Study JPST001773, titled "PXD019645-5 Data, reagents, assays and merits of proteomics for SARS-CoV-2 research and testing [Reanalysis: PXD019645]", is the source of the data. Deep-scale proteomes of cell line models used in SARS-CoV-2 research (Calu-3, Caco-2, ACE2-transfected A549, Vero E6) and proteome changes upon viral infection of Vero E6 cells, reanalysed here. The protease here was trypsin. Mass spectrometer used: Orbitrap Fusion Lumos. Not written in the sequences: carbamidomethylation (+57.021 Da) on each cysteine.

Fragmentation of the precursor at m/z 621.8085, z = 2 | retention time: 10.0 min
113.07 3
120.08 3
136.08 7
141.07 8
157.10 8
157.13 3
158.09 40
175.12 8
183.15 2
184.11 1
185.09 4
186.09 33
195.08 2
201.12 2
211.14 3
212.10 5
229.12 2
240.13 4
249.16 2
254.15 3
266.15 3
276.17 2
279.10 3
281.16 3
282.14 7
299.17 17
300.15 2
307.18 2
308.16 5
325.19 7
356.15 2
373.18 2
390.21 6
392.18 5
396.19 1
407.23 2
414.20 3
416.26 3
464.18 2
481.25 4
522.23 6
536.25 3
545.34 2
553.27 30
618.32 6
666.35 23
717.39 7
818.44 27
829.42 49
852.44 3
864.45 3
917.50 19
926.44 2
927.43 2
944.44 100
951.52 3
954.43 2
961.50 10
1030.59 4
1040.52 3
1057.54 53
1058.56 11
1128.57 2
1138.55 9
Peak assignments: 175.12 -> y1; 276.17 -> y2; 390.21 -> y3; 553.27 -> y4; 666.35 -> y5; 829.42 -> y6; 944.44 -> y7; 1057.54 -> y8; 1128.57 -> y9; 186.09 -> b2; 299.17 -> b3; 414.20 -> b4; 373.18 -> y3-17; 536.25 -> y4-17; 926.44 -> y7-18; 281.16 -> b3-18; 282.14 -> b3-17; 396.19 -> b4-18; 158.09 -> a2; 201.12 -> int. ID-28; 229.12 -> int. ID; 279.10 -> int. DY; 300.15 -> int. AID; 392.18 -> int. IDY; 136.08 -> Y immonium
Best candidate: NAIDYIYNTR 99%
Modified residues: none; Theoretical neutral mass: 1241.6041 Da; Precursor error: -1.3 ppm; Bond coverage: 9 of 9; Precursor neutral mass: 1241.602 Da; Residues the ladder does not order: none